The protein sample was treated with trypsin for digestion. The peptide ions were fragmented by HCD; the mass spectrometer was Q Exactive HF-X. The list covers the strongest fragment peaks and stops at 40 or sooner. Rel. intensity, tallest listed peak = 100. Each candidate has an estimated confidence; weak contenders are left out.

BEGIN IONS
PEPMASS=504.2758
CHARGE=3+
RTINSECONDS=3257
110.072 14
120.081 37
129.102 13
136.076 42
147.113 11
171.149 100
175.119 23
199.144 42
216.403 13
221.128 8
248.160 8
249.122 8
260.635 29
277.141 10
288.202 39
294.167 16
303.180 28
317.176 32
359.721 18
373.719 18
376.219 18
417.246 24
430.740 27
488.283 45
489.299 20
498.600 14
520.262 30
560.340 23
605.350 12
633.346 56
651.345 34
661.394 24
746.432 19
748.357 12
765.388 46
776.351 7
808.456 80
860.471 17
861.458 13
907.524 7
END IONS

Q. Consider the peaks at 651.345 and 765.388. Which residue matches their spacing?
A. Measured gap 114.043 versus residue mass 114.043: a match to asparagine (N).

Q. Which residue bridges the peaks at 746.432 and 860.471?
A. The two peaks differ by 114.039; this matches asparagine (N), residue mass 114.043.

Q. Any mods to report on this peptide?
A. No, none to report.

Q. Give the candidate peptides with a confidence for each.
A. HRPELLNYAELR, 99%

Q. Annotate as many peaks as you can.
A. 110.072 is immonium H; 136.076 is immonium Y; 175.119 is y1; 260.635 is b4 2+; 277.141 is b2-NH3; 288.202 is y2; 294.167 is b2; 317.176 is b5 2+; 373.719 is b6 2+; 417.246 is y3; 430.740 is b7 2+; 488.283 is y4; 498.600 is prec-NH3 3+; 520.262 is b4; 605.350 is a5; 633.346 is b5; 651.345 is y5; 746.432 is b6; 748.357 is y6-NH3; 765.388 is y6; 860.471 is b7

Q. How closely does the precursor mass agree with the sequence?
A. m/z calculated: 504.2757. Resulting error: +0.2 ppm.